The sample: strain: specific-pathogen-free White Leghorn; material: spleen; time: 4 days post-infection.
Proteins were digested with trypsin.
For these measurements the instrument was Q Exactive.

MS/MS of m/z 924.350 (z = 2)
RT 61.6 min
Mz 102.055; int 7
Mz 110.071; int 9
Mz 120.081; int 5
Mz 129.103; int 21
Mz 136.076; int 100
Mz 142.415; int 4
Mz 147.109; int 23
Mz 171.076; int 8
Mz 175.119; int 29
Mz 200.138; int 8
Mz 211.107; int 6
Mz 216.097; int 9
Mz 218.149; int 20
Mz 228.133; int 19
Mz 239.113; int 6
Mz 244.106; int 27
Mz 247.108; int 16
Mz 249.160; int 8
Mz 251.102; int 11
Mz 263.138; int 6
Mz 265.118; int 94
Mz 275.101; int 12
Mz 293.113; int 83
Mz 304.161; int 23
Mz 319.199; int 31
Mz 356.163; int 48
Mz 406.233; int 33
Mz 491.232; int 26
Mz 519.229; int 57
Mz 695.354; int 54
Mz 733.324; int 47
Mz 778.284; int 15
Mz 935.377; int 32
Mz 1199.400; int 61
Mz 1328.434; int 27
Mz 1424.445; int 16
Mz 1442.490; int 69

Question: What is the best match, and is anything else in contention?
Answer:
#1 EYINEC(mmts)DSDYHEER: high, 99%

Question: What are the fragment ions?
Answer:
immonium Y 136.08
a2 265.12
b2 293.11
y11 1442.49
y9 1199.40
y5 733.32
y7 935.38
y1 175.12
y10 1328.43
y2 304.16
IN internal 228.13
y12++ 778.28
b2-H2O 275.10
immonium H 110.07
IN-CO internal 200.14
a1 102.06

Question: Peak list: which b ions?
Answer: b2.

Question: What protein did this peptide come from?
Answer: ubiquitinyl hydrolase 1 (USP9, E1BWJ5), residues 859 to 872; number of other genes with the same peptide: 1.